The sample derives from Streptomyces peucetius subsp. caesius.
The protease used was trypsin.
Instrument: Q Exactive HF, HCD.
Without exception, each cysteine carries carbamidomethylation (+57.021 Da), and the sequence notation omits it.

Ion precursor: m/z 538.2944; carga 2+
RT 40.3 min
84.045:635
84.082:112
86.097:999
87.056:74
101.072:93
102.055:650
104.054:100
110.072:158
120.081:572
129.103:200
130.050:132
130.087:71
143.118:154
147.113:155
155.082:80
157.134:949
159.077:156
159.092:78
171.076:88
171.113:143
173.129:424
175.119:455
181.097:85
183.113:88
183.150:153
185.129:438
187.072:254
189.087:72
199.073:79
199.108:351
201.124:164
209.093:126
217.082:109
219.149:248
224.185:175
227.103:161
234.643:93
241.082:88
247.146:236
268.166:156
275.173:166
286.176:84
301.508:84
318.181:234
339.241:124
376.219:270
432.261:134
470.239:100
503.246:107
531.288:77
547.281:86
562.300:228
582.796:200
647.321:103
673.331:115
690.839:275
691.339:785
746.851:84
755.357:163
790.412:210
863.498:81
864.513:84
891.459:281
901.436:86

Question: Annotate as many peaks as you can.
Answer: 86.097 imm L/I, 157.134 a2, 691.339 y6, 102.055 imm E, 84.045 imm E-H2O, 185.129 b2, 891.459 y8, 376.219 y4, 562.300 y5, 790.412 y7, 129.103 y1-H2O, 275.173 y3, 201.124 y2-NH3, 268.166 b3-H2O, 147.113 y1, 673.331 y6-H2O, 84.082 imm K-NH3, 286.176 b3, 159.092 imm W, 130.087 y1-NH3

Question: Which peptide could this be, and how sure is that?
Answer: ALTVEWTGAK
Probability: 99%

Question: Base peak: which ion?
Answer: The annotation at m/z 86.097 is imm L/I, which stands for the immonium ion of leucine or isoleucine.